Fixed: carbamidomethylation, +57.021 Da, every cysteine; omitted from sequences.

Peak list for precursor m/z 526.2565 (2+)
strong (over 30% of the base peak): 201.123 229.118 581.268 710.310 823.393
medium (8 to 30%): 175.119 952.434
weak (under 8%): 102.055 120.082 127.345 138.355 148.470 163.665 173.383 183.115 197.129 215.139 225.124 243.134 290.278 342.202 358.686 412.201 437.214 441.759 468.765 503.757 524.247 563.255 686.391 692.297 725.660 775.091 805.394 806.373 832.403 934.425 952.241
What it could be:
1) VELEGSFDR: almost certain
Mods: none | Error: +0.2 ppm | Matched intensity: 92% | Source protein: tRNA (adenine(58)-N(1))-methyltransferase TrmI (trmI, A0A0D8FX65) | Residues: 164-172 | Taxon: Ferrimicrobium acidiphilum | Precursor neutral mass: 1050.498 Da | Residues whose order the peaks leave open: F7-D8
Peaks accounted for: Imm-E at 102.055, Imm-F at 120.082, y1 at 175.119, a2 at 201.123, int EL-CO at 215.139, int EL-H2O at 225.124, b2 at 229.118, int EL at 243.134, b3 at 342.202, y7²⁺ at 412.201, y3 at 437.214, y4 at 524.247, y5-H2O at 563.255, y5 at 581.268, y6-H2O at 692.297, y6 at 710.310, y7-NH3 at 806.373, y7 at 823.393, y8-H2O at 934.425, y8 at 952.434

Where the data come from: Biological source: Ferrimicrobium acidiphilum DSM 19497. Proteins were subjected to digestion with trypsin. Instrument: Orbitrap Fusion, HCD.